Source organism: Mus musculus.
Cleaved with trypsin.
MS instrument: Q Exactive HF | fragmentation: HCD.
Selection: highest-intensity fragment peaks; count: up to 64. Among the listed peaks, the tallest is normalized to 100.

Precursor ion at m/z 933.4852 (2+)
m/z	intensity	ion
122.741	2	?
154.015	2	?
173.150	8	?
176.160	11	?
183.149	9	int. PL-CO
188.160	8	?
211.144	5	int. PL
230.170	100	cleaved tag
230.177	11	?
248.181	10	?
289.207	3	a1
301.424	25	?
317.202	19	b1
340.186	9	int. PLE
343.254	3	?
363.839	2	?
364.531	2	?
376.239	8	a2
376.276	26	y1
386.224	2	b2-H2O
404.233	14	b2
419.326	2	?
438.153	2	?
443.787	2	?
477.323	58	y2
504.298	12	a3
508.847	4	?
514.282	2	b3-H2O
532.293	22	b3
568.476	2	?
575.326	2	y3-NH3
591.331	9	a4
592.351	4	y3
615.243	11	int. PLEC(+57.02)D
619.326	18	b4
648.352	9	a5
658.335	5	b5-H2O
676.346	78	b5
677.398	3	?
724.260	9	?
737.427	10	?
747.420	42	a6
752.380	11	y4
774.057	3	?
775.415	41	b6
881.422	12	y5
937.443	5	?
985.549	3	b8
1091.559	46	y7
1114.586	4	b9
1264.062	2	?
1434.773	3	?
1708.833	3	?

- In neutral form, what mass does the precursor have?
  From (m/z − 1.00728) × 2 we get 1864.956 Da.

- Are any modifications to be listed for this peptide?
  Yes, namely a TMT 6/10/11-plex tag on the N-terminus, carbamidomethylation on C10 and a TMT 6/10/11-plex tag on K13.

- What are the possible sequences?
  (+229.16)-SSQSGVPLEC(+57.02)DTK(+229.16)
Estimated confidence: firm, 99%

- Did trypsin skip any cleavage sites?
  No missed sites.